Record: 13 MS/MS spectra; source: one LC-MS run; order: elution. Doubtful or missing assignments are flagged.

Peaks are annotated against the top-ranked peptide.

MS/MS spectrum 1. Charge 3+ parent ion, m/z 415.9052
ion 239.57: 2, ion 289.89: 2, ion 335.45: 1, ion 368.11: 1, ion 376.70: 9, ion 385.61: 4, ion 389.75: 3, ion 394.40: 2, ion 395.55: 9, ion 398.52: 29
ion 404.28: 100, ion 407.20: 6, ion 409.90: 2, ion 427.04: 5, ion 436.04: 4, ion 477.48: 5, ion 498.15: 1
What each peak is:
mz,ion
477.48,y2
436.04,b8++
Proposed peptide: QHTVTTTTK(tmt)
Estimated confidence: 35%
Close rivals: none close
Precursor neutral mass: 1244.694 Da

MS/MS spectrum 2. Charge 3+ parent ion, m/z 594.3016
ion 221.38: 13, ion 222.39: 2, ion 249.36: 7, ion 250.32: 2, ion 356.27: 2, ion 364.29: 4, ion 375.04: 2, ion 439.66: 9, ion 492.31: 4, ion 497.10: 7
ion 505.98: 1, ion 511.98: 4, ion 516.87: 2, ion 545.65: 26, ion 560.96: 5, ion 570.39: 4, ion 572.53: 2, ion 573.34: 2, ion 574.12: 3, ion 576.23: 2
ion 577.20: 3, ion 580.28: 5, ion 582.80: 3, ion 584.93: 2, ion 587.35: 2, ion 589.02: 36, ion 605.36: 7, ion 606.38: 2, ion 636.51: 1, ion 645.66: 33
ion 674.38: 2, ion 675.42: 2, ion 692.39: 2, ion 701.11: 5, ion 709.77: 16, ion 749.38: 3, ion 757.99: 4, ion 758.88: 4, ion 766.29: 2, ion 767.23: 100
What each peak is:
mz,ion
439.66,y5++
497.10,y6++
545.65,y7++
589.02,y8++
645.66,y9++
709.77,y10++
767.23,y11++
249.36,b2
364.29,b3
492.31,b4
605.36,b5
692.39,b6
587.35,b5-H2O
221.38,a2
606.38,b5 13C
Proposed peptide: TFDQLSPDESK(tmt)ER
Estimated confidence: 99%
Close rivals: none close
Precursor neutral mass: 1779.883 Da

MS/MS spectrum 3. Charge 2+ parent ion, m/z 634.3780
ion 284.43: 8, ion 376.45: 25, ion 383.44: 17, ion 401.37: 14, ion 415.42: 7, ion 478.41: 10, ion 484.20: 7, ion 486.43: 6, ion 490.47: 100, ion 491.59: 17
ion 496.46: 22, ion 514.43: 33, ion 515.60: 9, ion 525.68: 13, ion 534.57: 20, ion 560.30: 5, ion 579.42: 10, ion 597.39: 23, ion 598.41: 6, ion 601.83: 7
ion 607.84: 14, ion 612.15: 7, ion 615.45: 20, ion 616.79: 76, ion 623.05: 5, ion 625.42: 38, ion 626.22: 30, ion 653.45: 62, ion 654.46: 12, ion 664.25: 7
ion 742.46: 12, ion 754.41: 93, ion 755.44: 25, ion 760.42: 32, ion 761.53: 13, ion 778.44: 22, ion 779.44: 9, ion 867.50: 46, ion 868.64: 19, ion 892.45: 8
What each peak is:
mz,ion
376.45,y1
490.47,y2
653.45,y3
754.41,y4
867.50,y5
484.20,y6++
534.57,y7++
401.37,b4
514.43,b5
615.45,b6
778.44,b7
892.45,b8
383.44,b4-H2O
496.46,b5-H2O
597.39,b6-H2O
760.42,b7-H2O
486.43,a5
625.42,prec-H2O++
491.59,y2 13C
515.60,b5 13C
598.41,b6-H2O 13C
654.46,y3 13C
755.44,y4 13C
761.53,b7-H2O 13C
779.44,b7 13C
868.64,y5 13C
Proposed peptide: VTTVITYNK(tmt)
Estimated confidence: 99%
Close rivals: none close
Precursor neutral mass: 1266.741 Da

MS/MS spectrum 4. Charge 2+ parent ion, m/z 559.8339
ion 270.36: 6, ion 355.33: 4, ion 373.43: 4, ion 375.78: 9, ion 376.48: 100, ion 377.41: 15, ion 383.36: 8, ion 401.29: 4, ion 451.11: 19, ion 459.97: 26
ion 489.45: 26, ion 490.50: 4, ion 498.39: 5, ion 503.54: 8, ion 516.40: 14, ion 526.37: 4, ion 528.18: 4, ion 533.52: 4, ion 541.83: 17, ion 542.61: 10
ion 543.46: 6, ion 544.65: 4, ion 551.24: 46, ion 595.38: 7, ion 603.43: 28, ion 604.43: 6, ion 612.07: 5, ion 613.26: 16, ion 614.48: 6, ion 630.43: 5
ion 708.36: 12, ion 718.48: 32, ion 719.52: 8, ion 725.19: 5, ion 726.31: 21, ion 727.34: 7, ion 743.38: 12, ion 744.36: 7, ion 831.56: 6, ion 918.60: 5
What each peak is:
mz,ion
376.48,y1
489.45,y2
603.43,y3
718.48,y4
831.56,y5
918.60,y6
459.97,y6++
503.54,y7++
401.29,b4
516.40,b5
630.43,b6
743.38,b7
451.11,y6-H2O++
270.36,b3-H2O
383.36,b4-H2O
498.39,b5-H2O
613.26,b6-NH3
726.31,b7-NH3
551.24,prec-H2O++
377.41,y1 13C
490.50,y2 13C
604.43,y3 13C
719.52,y4 13C
727.34,b7-NH3 13C
744.36,b7 13C
Proposed peptide: LSSLDNLK(tmt)
Estimated confidence: 99%
Close rivals: none close
Precursor neutral mass: 1117.653 Da

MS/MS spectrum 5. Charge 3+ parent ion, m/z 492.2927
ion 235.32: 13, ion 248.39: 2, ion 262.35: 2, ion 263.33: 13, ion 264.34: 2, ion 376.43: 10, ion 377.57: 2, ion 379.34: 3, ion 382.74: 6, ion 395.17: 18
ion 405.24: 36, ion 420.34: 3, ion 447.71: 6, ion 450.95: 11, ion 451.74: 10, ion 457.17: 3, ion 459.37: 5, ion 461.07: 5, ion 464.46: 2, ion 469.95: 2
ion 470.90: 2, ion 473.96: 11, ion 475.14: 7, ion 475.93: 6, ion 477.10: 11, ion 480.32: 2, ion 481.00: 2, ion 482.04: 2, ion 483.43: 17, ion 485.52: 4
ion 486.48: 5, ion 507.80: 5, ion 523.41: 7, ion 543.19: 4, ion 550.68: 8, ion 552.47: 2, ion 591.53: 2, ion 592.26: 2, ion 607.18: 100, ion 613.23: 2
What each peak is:
mz,ion
376.43,y1
523.41,y2
607.18,y9++
405.24,y9+++
263.33,b2
420.34,b8++
477.10,b9++
235.32,a2
377.57,y1 13C
Proposed peptide: VYPLTHGALFK(tmt)
Estimated confidence: 85%
Close rivals: none close
Precursor neutral mass: 1473.856 Da

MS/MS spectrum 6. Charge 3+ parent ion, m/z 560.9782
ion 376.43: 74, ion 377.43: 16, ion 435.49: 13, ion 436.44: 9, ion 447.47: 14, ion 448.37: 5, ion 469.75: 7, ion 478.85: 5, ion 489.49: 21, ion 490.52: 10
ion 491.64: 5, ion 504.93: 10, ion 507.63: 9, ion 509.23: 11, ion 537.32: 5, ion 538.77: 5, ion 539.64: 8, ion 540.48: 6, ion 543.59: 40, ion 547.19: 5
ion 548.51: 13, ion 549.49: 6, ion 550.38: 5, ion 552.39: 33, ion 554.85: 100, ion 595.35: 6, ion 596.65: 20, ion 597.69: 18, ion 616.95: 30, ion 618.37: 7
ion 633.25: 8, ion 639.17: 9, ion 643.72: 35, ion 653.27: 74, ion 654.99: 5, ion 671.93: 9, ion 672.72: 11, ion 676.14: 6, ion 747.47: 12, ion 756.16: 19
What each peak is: none made
Proposed peptide: unidentified
Precursor neutral mass: 1679.913 Da

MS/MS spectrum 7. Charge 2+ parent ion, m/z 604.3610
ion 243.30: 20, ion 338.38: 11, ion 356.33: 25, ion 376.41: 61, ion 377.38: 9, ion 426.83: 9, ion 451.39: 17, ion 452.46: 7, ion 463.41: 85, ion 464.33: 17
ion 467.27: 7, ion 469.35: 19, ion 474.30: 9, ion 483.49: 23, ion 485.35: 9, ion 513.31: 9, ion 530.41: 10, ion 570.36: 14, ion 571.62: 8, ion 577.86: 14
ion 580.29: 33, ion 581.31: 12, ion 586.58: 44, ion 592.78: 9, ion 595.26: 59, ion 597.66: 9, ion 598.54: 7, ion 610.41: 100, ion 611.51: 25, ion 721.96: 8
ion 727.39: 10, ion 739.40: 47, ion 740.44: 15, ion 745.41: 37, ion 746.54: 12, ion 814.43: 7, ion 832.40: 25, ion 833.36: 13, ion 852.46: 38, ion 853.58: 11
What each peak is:
mz,ion
376.41,y1
463.41,y2
610.41,y3
739.40,y4
852.46,y5
426.83,y5++
483.49,y6++
243.30,b2
356.33,b3
469.35,b4
745.41,b6
832.40,b7
338.38,b3-H2O
451.39,b4-H2O
580.29,b5-H2O
727.39,b6-H2O
814.43,b7-H2O
595.26,prec-H2O++
377.38,y1 13C
452.46,b4-H2O 13C
464.33,y2 13C
581.31,b5-H2O 13C
611.51,y3 13C
740.44,y4 13C
746.54,b6 13C
833.36,b7 13C
853.58,y5 13C
Proposed peptide: ELILEFSK(tmt)
Estimated confidence: 99%
Close rivals: none close
Precursor neutral mass: 1206.707 Da

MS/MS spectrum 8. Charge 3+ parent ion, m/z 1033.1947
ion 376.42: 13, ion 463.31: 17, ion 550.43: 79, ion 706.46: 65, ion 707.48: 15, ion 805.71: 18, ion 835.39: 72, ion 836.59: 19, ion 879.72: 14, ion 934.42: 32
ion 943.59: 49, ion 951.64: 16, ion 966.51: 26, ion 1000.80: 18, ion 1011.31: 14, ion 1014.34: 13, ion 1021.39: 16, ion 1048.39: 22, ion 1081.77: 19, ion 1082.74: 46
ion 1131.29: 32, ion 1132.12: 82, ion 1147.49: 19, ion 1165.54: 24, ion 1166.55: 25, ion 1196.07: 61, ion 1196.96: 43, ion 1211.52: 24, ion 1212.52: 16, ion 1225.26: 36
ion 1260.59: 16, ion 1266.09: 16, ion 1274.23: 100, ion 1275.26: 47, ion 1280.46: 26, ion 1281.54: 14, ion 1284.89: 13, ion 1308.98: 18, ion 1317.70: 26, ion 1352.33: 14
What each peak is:
mz,ion
463.31,y2
550.43,y3
706.46,y5
835.39,y6
934.42,y7
1048.39,y8
1211.52,y9
966.51,y16++
1166.55,y20++
951.64,b6
1165.54,b8
1280.46,b9
805.71,b13++
943.59,b15++
1081.77,b17++
1131.29,b18++
1196.07,b19++
1274.23,b21++
1317.70,b22++
1147.49,b8-H2O
1308.98,b22-NH3++ or b22-H2O++
707.48,y5 13C
836.59,y6 13C
1212.52,y9 13C
1281.54,b9 13C
Proposed peptide: (tmt)-HVWLGETIN(deam)GGSQFEYNVEGVSSK(tmt) as its M+1 isotope
Estimated confidence: 85%
Close rivals: none close
Precursor neutral mass: 3096.562 Da (M+1 peak)

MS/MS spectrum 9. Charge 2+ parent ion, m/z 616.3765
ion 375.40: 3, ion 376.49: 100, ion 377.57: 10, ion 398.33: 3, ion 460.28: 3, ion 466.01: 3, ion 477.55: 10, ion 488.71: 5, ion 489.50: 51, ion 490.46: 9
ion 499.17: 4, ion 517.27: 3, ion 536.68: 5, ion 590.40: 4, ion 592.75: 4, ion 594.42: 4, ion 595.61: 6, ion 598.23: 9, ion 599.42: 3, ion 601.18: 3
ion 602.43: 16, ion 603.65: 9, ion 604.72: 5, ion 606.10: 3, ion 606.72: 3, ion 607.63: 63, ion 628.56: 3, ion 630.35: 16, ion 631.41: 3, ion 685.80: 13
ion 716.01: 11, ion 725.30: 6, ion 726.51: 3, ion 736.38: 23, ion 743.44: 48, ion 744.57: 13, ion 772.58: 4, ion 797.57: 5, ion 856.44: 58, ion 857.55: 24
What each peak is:
mz,ion
376.49,y1
489.50,y2
602.43,y3
517.27,b6
630.35,b7
743.44,b8
856.44,b9
797.57,y5-NH3
499.17,b6-H2O
725.30,b8-H2O
607.63,prec-H2O++
377.57,y1 13C
490.46,y2 13C
631.41,b7 13C
744.57,b8 13C
857.55,b9 13C
Proposed peptide: ADGSSVLIIK(tmt)
Estimated confidence: 55%
Close rivals: none close
Precursor neutral mass: 1230.738 Da

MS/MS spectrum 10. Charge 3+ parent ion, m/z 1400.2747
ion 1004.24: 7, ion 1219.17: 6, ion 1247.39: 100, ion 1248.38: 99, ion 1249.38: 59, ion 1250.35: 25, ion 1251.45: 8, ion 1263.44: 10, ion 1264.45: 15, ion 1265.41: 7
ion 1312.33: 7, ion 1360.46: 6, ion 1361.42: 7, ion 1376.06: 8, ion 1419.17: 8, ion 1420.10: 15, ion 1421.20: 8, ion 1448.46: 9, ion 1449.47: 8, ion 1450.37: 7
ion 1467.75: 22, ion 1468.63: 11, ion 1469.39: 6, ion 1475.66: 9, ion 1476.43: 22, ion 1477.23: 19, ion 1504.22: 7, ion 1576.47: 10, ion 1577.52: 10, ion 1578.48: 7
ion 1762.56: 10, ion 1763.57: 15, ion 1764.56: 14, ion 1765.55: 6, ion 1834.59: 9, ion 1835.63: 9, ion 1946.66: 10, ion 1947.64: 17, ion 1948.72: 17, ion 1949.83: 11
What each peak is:
mz,ion
1247.39,y11
1360.46,y12
1467.75,y25++
1263.44,b9
1448.46,b11
1576.47,b12
1762.56,b13
1946.66,b15
1419.17,b22++
1475.66,b23++
1004.24,y9-NH3
1248.38,y11 13C
1449.47,b11 13C
1577.52,b12 13C
Proposed peptide: (tmt)-DLIETC(cam)C(cam)AAGQQWAIDNDEC(cam)QEIPEN(deam)GAQSDIC(cam)R as its M+2 isotope
Estimated confidence: 55%
Close rivals: none close
Precursor neutral mass: 4197.802 Da (M+2 peak)

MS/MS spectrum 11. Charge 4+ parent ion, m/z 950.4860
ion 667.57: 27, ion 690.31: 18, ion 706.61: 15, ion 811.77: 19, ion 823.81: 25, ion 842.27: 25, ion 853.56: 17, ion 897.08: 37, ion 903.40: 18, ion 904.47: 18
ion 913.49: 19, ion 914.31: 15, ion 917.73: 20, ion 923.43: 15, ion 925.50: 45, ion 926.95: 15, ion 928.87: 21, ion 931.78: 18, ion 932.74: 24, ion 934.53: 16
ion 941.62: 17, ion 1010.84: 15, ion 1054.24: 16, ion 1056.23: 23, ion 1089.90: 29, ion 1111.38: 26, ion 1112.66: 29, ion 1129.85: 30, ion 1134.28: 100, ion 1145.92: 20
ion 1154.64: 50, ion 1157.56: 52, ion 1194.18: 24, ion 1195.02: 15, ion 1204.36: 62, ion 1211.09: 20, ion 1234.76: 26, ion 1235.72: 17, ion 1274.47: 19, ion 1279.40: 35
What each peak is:
mz,ion
1111.38,y11
1274.47,y12
1089.90,y19++
1279.40,y22++
1157.56,y31+++
1056.23,b17++
1112.66,b18++
1194.18,b19++
842.27,b20+++
925.50,b22+++
Proposed peptide: (tmt)-VPQIPYGASVHIEPYTELYHYSSSVITSSSTR as its M+1 isotope
Estimated confidence: 85%
Close rivals: none close
Precursor neutral mass: 3797.915 Da (M+1 peak)

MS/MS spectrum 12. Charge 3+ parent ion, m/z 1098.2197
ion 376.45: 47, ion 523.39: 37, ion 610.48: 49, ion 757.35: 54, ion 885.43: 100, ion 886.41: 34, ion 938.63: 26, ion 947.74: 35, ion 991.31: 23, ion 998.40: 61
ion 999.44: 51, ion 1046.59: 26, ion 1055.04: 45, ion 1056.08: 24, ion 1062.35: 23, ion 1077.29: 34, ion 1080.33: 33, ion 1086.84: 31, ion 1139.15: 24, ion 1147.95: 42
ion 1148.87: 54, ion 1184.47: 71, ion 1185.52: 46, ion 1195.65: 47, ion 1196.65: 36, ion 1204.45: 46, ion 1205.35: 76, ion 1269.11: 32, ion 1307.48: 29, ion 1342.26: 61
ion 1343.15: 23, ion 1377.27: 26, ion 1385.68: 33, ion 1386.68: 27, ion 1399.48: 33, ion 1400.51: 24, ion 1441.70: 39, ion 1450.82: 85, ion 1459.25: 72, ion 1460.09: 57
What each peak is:
mz,ion
376.45,y1
523.39,y2
610.48,y3
757.35,y4
885.43,y5
998.40,y6
1184.47,y7
1399.48,y9
1307.48,b10
947.74,b15++
991.31,b16++
1055.04,b17++
1147.95,b18++
1204.45,b19++
1269.11,b20++
1342.26,b21++
1385.68,b22++
1459.25,b23++
938.63,b15-H2O++
1139.15,b18-H2O++
886.41,y5 13C
1185.52,y7 13C
1400.51,y9 13C
Proposed peptide: K(tmt)IDSDSDGFLTENELSQWIQM(ox)SFK(tmt)
Estimated confidence: 85%
Close rivals: none close
Precursor neutral mass: 3291.637 Da

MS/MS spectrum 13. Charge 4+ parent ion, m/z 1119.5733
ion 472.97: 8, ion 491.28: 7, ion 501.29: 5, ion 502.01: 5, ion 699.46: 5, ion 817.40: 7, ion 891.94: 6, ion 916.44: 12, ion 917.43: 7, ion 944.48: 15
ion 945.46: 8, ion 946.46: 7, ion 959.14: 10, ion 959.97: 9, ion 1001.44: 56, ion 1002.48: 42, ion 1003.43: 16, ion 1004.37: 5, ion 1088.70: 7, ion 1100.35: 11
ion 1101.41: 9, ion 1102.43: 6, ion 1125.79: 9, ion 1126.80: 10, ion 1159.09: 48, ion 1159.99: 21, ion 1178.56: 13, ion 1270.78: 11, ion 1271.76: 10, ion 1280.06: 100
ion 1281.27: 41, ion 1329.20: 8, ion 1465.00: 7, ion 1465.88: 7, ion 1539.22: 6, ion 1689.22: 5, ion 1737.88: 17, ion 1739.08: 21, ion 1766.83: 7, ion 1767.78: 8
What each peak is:
mz,ion
491.28,y2
944.48,y6
472.97,y6++
1001.44,y7
501.29,y7++
959.14,y15++
699.46,b5
1280.06,b21++
1465.00,b25++
1270.78,b21-H2O++
1100.35,y8 or y27-NH3+++
945.46,y6 13C
1002.48,y7 13C
Proposed peptide: (tmt)-ALGDIPLSYLC(cam)DFSPQDLHSVPSSVM(ox)WLVGPQDLDK(tmt) as its M+1 isotope
Estimated confidence: 45%
Close rivals: (tmt)-ALGDIPLSYLC(cam)DFSPQ(deam)DLHSVPSSVM(ox)WLVGPQDLDK(tmt), probability 10%
The extra dalton could be deamidation or an isotope peak.
Precursor neutral mass: 4474.264 Da (M+1 peak)

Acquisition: Sample: Mus musculus. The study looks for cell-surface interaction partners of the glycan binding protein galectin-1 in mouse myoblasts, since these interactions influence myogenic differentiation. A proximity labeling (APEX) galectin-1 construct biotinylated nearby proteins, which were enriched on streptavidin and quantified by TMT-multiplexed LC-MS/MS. Sample conditions: strain: C2C12; material: myoblast cells; treatment: APEX-galectin-1 proximity labeling; extract: streptavidin enrichment of biotinylated proteins. Peptides were produced with trypsin as the protease. Fragmentation: CID; instrument: Orbitrap Fusion. Fragment masses are of low resolution, good to about 0.5 m/z.